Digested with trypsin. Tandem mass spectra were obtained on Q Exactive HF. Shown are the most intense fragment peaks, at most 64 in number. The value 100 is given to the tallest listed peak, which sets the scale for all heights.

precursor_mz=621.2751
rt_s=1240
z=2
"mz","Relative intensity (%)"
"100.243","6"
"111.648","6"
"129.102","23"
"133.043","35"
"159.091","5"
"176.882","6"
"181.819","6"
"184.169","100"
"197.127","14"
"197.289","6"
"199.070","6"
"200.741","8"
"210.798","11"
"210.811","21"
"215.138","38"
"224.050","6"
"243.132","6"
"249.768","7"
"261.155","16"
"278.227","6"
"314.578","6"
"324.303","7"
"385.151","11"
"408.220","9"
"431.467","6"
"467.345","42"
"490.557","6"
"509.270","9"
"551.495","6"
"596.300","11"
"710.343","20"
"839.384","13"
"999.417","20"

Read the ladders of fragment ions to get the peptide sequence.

A precursor at m/z 621.2751 with charge 2+ means a neutral mass of 1240.536 Da.

y ions read from the C-terminal end; the starting point is water plus a proton (19.018):
y2 261.155: +242.137 = a gap that may be E + L/I, or K + N (this step gives no order)
y3 408.220: +147.065 = F
y4 509.270: +101.050 = T
y5 596.300: +87.030 = S
y6 710.343: +114.043 = N
y7 839.384: +129.041 = E
y8 999.417: +160.033 = C(+57.02)
From the last y ion up to MH+: 242.13 = a gap that may be E + L/I, or K + N (this step gives no order)

Result: [gap 242.13]C[Carbamidomethyl]ENSTF[gap 242.137], incomplete where a mass is shown.

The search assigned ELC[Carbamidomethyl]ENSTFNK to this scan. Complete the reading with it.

EL accounts for the 242.13 gap (calc. 242.127).
NK accounts for the 242.137 gap (calc. 242.138).
Its calculated mass is 1240.539 Da, and the precursor gives 1240.536.

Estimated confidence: 99%
Assignments: 129.10 = y1-H2O, 133.04 = immonium C(cam), 215.14 = a2, 243.13 = b2, 261.16 = y2, 385.15 = b3-H2O, 408.22 = y3, 509.27 = y4, 596.30 = y5, 710.34 = y6, 839.38 = y7, 999.42 = y8